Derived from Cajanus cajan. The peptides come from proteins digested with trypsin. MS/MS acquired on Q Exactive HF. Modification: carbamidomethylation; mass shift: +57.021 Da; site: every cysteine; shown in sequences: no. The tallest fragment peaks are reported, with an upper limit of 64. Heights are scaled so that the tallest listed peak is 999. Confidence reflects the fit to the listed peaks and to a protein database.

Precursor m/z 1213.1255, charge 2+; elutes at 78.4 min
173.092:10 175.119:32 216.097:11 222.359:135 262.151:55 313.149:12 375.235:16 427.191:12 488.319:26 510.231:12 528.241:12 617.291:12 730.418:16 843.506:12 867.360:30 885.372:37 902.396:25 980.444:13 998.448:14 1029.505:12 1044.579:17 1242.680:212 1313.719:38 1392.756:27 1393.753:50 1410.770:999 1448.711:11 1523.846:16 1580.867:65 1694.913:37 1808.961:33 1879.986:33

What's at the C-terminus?
R, that is, arginine.

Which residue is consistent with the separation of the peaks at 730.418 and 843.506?
A residue mass of 113.084, that of leucine or isoleucine (L/I), matches the observed gap of 113.088.

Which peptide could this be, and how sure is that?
{"TASQSAANNGIPAPTSNLNQLISR": 0.99}

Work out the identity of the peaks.
m/z 1410.770: y13
m/z 1242.680: y11
m/z 1580.867: y15
m/z 262.151: y2
m/z 1393.753: y13-NH3
m/z 1313.719: y12
m/z 1694.913: y16
m/z 885.372: b10-NH3
m/z 1879.986: y18
m/z 1808.961: y17
m/z 175.119: y1
m/z 1392.756: y13-H2O
m/z 488.319: y4
m/z 902.396: b10
m/z 1044.579: y9
m/z 1523.846: y14
m/z 375.235: y3
m/z 730.418: y6
m/z 998.448: b11-NH3
m/z 617.291: b7
m/z 528.241: b6-H2O
m/z 843.506: y7
m/z 216.097: int SQ
m/z 173.092: b2

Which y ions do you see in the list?
y1, y2, y3, y4, y6, y7, y9, y11, y12, y13, y14, y15, y16, y17 and y18.